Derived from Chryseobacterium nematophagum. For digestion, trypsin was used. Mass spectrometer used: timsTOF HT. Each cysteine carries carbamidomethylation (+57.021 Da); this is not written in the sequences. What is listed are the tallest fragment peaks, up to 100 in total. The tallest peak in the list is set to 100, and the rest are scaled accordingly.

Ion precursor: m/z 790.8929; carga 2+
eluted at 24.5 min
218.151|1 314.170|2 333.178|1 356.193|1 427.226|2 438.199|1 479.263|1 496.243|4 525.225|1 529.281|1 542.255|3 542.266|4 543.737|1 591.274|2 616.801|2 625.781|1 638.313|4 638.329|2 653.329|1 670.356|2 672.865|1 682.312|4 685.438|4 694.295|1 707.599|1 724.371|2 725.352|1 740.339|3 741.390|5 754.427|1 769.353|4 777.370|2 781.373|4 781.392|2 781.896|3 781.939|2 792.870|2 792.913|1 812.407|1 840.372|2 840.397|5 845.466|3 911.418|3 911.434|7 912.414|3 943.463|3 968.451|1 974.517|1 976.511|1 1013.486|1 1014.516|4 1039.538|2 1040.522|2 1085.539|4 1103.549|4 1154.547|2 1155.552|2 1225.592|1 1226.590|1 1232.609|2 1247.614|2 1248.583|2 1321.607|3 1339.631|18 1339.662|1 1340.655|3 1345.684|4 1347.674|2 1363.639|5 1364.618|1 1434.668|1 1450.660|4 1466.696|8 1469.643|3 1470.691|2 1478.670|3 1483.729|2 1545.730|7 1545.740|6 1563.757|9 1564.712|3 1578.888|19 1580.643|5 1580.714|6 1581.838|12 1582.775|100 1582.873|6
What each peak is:
ion	m/z
y(2)	218.151
y(3)	333.178
b(3)	356.193
b(4)	427.226
y(4)	496.243
b(5)-NH3	525.225
b(5)	542.255
y(6)	638.313
b(6)-NH3	653.329
b(6)	670.356
b(13) 2+	682.312
b(7)-NH3	724.371
y(14)-H2O 2+	725.352
b(7)	741.390
y(7)	769.353
p-H2O 2+	781.896
y(8)	840.397
y(9)	911.434
b(9)	943.463
b(10)	1014.516
y(10)	1039.538
b(11)	1085.539
y(11)	1154.547
y(11) isotope	1155.552
y(12)	1225.592
y(12) isotope	1226.590
b(12)	1248.583
y(13)-H2O	1321.607
y(13)	1339.631
b(13)	1363.639
b(14)	1434.668
y(14)-NH3	1450.660
Proposed peptide: LQNAN(deam)KAAMAAYDAK
Estimated confidence: almost certain
Alternatives: none found
Precursor error: +3.0 ppm